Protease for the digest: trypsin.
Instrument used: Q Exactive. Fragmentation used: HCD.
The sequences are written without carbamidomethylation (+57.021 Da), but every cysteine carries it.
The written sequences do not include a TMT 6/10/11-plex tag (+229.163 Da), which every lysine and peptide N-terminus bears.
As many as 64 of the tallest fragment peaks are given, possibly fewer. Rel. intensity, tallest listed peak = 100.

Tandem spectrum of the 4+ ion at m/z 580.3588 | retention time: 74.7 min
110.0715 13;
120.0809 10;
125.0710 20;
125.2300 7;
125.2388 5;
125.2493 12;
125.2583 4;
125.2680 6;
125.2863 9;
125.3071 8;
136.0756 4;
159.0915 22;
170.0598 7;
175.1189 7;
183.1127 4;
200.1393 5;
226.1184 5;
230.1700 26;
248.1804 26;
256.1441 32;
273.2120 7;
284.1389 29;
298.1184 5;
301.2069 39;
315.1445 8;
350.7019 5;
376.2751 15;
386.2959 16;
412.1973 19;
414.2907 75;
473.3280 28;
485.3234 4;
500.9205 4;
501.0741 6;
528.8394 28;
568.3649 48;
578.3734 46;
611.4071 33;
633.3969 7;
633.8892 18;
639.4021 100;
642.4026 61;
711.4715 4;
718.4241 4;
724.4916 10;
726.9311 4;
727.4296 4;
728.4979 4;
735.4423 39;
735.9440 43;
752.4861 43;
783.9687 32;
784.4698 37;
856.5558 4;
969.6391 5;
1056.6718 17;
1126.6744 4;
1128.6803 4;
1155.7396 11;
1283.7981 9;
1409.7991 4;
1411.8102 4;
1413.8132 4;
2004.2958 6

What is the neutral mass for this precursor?
2317.406 Da [(m/z − 1.00728) × 4].

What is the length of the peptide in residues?
A total of 17 residues.

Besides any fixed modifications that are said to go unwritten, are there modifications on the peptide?
No, none.

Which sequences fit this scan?
AIPGALPWQVSLQVRPK
Confidence in the match: confident, 99%

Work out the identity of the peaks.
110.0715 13 [unassigned];
120.0809 10 [unassigned];
125.0710 20 [unassigned];
125.2300 7 [unassigned];
125.2388 5 [unassigned];
125.2493 12 [unassigned];
125.2583 4 [unassigned];
125.2680 6 [unassigned];
125.2863 9 [unassigned];
125.3071 8 [unassigned];
136.0756 4 [unassigned];
159.0915 22 [immonium W];
170.0598 7 [unassigned];
175.1189 7 [unassigned];
183.1127 4 [unassigned];
200.1393 5 [unassigned];
226.1184 5 [internal PGA];
230.1700 26 [whole tag];
248.1804 26 [unassigned];
256.1441 32 [internal PW-CO];
273.2120 7 [a_1];
284.1389 29 [internal PW];
298.1184 5 [unassigned];
301.2069 39 [b_1];
315.1445 8 [internal WQ];
350.7019 5 [unassigned];
376.2751 15 [y_1];
386.2959 16 [a_2];
412.1973 19 [internal PWQ];
414.2907 75 [b_2];
473.3280 28 [y_2];
485.3234 4 [y_6²⁺];
500.9205 4 [unassigned];
501.0741 6 [unassigned];
528.8394 28 [y_7²⁺];
568.3649 48 [b_4];
578.3734 46 [y_8²⁺];
611.4071 33 [a_5];
633.3969 7 [y_9-H2O²⁺];
633.8892 18 [y_9-NH3²⁺];
639.4021 100 [b_5];
642.4026 61 [y_9²⁺];
711.4715 4 [y_4-NH3];
718.4241 4 [unassigned];
724.4916 10 [a_6];
726.9311 4 [y_10-NH3²⁺];
727.4296 4 [y_10-NH3²⁺ M+1];
728.4979 4 [y_4];
735.4423 39 [y_10²⁺];
735.9440 43 [y_10²⁺ M+1];
752.4861 43 [b_6];
783.9687 32 [y_11²⁺];
784.4698 37 [y_11²⁺ M+1];
856.5558 4 [y_5];
969.6391 5 [y_6];
1056.6718 17 [y_7];
1126.6744 4 [unassigned];
1128.6803 4 [unassigned];
1155.7396 11 [y_8];
1283.7981 9 [y_9];
1409.7991 4 [unassigned];
1411.8102 4 [unassigned];
1413.8132 4 [unassigned];
2004.2958 6 [unassigned]

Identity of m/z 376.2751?
The ion at m/z 376.2751 is y_1, corresponding to the last residue (K), charge 1+.